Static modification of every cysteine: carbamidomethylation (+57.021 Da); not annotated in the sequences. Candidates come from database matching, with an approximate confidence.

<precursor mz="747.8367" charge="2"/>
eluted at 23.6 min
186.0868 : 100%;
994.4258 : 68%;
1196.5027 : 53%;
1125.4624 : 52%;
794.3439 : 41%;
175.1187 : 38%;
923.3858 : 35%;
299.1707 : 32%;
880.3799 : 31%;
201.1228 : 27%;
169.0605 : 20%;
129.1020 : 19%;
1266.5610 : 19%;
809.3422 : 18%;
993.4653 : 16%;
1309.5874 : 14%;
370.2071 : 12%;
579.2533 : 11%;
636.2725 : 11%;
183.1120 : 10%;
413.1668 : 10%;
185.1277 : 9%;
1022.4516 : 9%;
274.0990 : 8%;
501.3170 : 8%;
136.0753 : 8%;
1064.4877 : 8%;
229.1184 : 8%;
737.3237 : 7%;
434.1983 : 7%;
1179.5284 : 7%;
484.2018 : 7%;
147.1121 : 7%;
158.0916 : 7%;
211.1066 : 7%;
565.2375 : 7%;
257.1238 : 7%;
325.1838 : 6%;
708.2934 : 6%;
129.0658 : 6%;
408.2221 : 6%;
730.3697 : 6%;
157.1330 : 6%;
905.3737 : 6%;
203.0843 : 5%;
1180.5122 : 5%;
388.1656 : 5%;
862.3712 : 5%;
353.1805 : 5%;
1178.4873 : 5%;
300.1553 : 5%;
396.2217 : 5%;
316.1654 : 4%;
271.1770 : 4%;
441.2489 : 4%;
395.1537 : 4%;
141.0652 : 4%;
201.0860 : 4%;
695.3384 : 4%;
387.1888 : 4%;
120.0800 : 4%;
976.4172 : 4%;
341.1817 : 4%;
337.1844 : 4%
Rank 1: EVSDALATEGTMDR - 99%
Formula: C59H99N17O26S; Precursor error: -5.3 ppm; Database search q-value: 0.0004; Order taken from the database: E1-V2, D4-A5, G10-D13
Labelled peaks: y1-NH3 (158.0916), y1 (175.1187), a2 (201.1228), b2-H2O (211.1066), b2 (229.1184), internal DAL (300.1553), internal SDAL (387.1888), b4-H2O (413.1668), b5-H2O (484.2018), y5 (579.2533), y6 (708.2934), y7 (809.3422), y8-H2O (862.3712), y8 (880.3799), y9 (993.4653), y11 (1179.5284), y12 (1266.5610)

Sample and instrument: Ex vivo fecal microbiota cultured with drugs; proteins trypsin-digested; label-free nanoLC-MS/MS on C18 tip column, 1 h gradient, Orbitrap Exploris 480, DDA top-15 HCD. The protease here was trypsin. The measurements used Orbitrap Exploris 480 as the mass spectrometer and HCD for fragmentation.